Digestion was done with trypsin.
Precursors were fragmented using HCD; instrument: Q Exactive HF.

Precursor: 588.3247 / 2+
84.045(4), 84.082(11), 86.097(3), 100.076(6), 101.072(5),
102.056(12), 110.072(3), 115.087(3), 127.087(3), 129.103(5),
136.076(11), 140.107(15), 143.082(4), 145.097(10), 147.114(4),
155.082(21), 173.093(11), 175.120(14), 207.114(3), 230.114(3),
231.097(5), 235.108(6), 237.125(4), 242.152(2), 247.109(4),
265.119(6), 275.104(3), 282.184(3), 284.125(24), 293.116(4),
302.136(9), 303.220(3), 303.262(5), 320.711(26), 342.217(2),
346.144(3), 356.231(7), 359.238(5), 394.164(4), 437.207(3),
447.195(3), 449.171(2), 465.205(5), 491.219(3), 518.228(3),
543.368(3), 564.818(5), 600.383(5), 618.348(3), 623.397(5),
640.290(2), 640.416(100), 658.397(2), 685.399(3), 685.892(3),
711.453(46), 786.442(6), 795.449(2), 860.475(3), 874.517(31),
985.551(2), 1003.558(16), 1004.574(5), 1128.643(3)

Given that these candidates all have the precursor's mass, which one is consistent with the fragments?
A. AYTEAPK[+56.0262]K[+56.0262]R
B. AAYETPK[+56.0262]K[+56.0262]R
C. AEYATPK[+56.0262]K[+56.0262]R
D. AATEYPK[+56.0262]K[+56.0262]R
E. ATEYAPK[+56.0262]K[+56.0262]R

Which one? E, ATEYAPK[+56.0262]K[+56.0262]R. In terms of matched b and y ions, the counts are 9 for A, 6 for B, 5 for C, 6 for D and 11 for E.

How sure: fairly confident, 90%
Assigned peaks: {"175.120": "y(1)", "359.238": "y(2)", "543.368": "y(3)", "640.416": "y(4)", "320.711": "y(4)^2", "711.453": "y(5)", "356.231": "y(5)^2", "874.517": "y(6)", "1003.558": "y(7)", "173.093": "b(2)", "302.136": "b(3)", "342.217": "y(2)-17", "985.551": "y(7)-18", "155.082": "b(2)-18", "284.125": "b(3)-18", "518.228": "b(5)-18", "145.097": "a(2)", "207.114": "internal YA-28", "231.097": "internal TE", "235.108": "internal YA", "265.119": "internal EY-28", "275.104": "internal EY-18", "282.184": "internal PK[+56.0262]", "293.116": "internal EY", "394.164": "internal TEY", "84.045": "E-18 immonium", "102.056": "E immonium", "136.076": "Y immonium"}